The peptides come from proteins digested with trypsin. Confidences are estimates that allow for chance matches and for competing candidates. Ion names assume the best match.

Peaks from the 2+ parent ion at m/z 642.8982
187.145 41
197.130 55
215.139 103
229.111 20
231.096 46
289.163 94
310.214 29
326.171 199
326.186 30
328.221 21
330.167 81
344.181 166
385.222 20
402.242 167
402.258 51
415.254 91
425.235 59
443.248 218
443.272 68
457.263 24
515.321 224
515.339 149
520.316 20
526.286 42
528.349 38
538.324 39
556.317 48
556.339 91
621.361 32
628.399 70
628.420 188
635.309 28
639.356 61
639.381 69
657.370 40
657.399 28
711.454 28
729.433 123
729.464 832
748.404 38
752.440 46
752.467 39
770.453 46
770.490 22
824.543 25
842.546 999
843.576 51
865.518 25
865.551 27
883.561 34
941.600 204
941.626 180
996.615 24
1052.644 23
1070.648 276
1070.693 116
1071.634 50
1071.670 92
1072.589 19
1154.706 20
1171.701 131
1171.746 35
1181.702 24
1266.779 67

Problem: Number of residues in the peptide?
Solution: 11 residues in total.

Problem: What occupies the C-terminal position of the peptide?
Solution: That is arginine (R).

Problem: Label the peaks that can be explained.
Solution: 289.163 (y2) | 402.242 (y3) | 515.321 (y4) | 628.420 (y5) | 729.464 (y6) | 842.546 (y7) | 941.626 (y8) | 1070.648 (y9) | 1171.701 (y10) | 215.139 (b2) | 344.181 (b3) | 443.248 (b4) | 556.339 (b5) | 657.370 (b6) | 770.453 (b7) | 883.561 (b8) | 996.615 (b9) | 385.222 (y3-17) | 711.454 (y6-18) | 824.543 (y7-18) | 1052.644 (y9-18) | 197.130 (b2-18) | 326.171 (b3-18) | 425.235 (b4-18) | 538.324 (b5-18) | 639.381 (b6-18) | 752.467 (b7-18) | 865.551 (b8-18) | 187.145 (a2) | 415.254 (a4) | 231.096 (internal-TE) | 310.214 (internal-ITI-18) | 328.221 (internal-ITI) | 330.167 (internal-TEV)

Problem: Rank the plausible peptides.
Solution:
* ITEVITILLNR	secure

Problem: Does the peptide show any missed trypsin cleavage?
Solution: The peptide contains none.

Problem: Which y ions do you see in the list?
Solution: y2, y3, y4, y5, y6, y7, y8, y9 and y10.

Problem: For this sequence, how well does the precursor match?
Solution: theoretical_mz=642.8979; error=+0.4 ppm.

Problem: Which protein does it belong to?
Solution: MF6p protein (MF6, H8WG12), residues 69 to 79 (other genes whose proteins hold it: 1).